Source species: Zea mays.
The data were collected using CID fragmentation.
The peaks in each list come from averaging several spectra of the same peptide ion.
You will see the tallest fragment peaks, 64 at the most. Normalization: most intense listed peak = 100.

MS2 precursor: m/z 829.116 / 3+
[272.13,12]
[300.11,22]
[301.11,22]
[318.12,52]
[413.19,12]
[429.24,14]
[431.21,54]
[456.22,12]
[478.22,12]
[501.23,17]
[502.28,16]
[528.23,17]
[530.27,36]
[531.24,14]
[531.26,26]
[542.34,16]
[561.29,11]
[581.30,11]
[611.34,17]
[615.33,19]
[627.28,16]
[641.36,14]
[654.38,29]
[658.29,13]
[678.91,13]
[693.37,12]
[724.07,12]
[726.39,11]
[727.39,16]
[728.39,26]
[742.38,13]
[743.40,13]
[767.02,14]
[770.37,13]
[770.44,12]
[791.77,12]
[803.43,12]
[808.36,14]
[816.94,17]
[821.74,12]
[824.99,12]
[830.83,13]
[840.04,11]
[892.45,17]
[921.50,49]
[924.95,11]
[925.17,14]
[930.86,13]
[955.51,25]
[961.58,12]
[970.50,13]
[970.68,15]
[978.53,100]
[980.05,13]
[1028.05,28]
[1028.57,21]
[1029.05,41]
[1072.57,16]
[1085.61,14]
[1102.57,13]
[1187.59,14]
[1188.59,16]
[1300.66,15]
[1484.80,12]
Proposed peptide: STELVNPLFALLDAEFAHSLAVK
Confidence: 90%
Other candidates: none
Modifications: none; Chemical formula: C115H181N27O34; Calculated monoisotopic mass: 2484.3264 Da; Share of listed intensity explained: 41%; Bond coverage: 9 of 22; Residues whose order the peaks leave open: S1-E3, P7-A10, D13-A14, E15-A17, H18-K23
Peak identities: y6 (654.38), y11 (1187.59), y12 +L (1300.66), y17^2 (921.50), y18^2 +N (978.53), y19^2 +V (1028.05), b3 +STE (318.12), b4 +L (431.21), b5 +V (530.27), b10 (1072.57), b14 (1484.80), b3-18 (300.11), b4-18 (413.19), b6-17 (627.28), a5 (502.28), internal-PLFA (429.24), y11 M+1 (1188.59)